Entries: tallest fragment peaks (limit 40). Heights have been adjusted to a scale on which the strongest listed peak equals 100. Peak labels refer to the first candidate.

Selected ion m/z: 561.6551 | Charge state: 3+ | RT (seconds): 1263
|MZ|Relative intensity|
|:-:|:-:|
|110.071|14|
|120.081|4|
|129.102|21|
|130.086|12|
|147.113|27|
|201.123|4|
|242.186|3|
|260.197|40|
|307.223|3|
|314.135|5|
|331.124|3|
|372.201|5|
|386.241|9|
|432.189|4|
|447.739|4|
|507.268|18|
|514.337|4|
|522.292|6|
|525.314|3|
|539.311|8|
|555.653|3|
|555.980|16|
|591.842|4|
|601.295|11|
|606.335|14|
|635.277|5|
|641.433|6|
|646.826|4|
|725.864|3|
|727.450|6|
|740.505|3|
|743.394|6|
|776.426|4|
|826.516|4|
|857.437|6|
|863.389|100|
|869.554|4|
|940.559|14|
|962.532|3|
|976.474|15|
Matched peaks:
507.27  y(4)
606.34  y(5) +V
743.39  y(6) +H
372.20  y(6)^2
857.44  y(7) +N
727.45  b(7)
826.52  b(8) +V
940.56  b(9) +N
539.31  b(10)^2 +H
555.65  parent-18^3
555.98  parent-17^3
110.07  H immonium
120.08  F immonium
Interpretation: RIVVTASVNHVAFNR
Match confidence: 0.90
PTMs: none | Molecular formula: C74H123N25O20 | Calculated monoisotopic mass: 1681.9376 Da | Precursor mass error: +3.5 ppm | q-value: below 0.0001 | Protein's organism: Cellulophaga lytica | Order taken from the database: R1-S7, A12-R15
Probable co-eluting peptide: KKALTVVEPTDATSATNDVSFDKPAAK, 5+, precursor 561.70. Ions: y(1) 147.11, y(4) 386.24, y(5) 514.34, b(6) 641.43, b(7) 740.51, y(7) 776.43, y(9) 962.53

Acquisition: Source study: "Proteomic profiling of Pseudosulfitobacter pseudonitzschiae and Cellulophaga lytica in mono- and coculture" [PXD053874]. Organisms in this study: Cellulophaga lytica and Pseudosulfitobacter pseudonitzschiae. Recorded for this sample: material: cells from agar colonies; medium: RMAR agar (1.2% agar). Digestion enzyme: trypsin. Precursors were fragmented using HCD; instrument: Orbitrap Exploris 480.